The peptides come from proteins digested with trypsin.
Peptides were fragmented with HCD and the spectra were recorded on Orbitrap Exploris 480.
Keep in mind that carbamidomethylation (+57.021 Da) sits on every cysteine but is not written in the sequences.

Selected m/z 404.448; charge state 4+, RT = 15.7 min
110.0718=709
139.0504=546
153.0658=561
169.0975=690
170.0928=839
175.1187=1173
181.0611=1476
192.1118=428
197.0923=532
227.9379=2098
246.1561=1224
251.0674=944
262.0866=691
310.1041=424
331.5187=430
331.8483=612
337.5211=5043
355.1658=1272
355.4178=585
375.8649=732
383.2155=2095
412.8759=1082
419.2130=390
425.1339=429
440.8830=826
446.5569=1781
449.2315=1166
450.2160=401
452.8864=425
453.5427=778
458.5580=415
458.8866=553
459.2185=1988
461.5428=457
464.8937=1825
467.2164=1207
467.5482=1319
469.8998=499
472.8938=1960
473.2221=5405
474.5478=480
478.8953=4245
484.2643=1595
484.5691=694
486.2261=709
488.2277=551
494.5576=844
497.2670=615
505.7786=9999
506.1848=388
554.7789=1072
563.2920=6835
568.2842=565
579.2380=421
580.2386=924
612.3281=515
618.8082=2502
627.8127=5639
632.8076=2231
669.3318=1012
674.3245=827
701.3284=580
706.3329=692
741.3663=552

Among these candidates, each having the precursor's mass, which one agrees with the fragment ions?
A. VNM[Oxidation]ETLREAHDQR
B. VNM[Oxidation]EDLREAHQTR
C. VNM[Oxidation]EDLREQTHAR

C. Ion matches (b and y): 5 for A, 10 for B and 14 for C.

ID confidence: near certain, 99%
Fragment annotation: 110.0718 is imm(H), 175.1187 is y1, 192.1118 is y3²⁺, 197.0923 is b2-NH3, 246.1561 is y2, 262.0866 is internal-NM[Oxidation], 337.5211 is y8³⁺, 375.8649 is y9³⁺, 383.2155 is y3, 449.2315 is y7²⁺, 484.2643 is y4, 497.2670 is y8-NH3²⁺, 505.7786 is y8²⁺, 554.7789 is y9-NH3²⁺, 563.2920 is y9²⁺, 612.3281 is y5, 618.8082 is y10-H2O²⁺, 627.8127 is y10²⁺, 669.3318 is y11-CH4SO²⁺, 701.3284 is y11²⁺, 741.3663 is y6